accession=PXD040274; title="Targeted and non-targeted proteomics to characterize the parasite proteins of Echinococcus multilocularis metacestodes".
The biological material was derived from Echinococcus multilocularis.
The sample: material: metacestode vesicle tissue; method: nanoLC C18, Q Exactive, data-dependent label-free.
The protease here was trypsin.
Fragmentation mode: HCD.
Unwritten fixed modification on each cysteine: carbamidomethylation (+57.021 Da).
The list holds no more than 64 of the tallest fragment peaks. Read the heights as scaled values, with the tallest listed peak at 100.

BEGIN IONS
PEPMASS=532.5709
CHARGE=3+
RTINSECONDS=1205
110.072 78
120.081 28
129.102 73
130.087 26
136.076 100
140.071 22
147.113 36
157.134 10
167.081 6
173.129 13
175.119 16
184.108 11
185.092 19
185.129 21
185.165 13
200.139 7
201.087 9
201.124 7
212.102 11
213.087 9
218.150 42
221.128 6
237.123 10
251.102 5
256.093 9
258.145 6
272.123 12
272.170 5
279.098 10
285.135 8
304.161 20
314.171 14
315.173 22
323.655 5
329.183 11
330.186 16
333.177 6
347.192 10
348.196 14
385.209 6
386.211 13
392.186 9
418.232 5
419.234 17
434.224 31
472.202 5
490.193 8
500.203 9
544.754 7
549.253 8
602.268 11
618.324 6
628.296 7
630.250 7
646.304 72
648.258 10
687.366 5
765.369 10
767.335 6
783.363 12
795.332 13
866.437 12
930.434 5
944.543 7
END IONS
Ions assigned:
110.07: imm H
120.08: imm F
129.10: y1-H2O
130.09: y1-NH3
136.08: imm Y
147.11: y1
212.10: b2-H2O
213.09: b2-NH3
251.10: internal YD-CO
258.15: y2-H2O
279.10: internal YD
285.14: internal FH
323.66: y6^2
333.18: y3
392.19: y7^2
434.22: y4
490.19: b4-H2O
500.20: internal PDTGE
544.75: y10^2
549.25: y5
602.27: y11^2
628.30: y6-H2O
646.30: y6
648.26: b6-H2O
783.36: y7
795.33: b7-H2O
930.43: y8
Match: QTYDSAFHPDTGEK, very strong
Mods: none | Molecular formula: C69H98N18O26 | Precursor mass error: +0.6 ppm | Intensity explained: 58% | Bonds covered: 9 of 13 | Protein: Sidoreflexin (EmuJ_000833100, A0A068YET4) | Position in protein: 72-85 | Taxon: Echinococcus multilocularis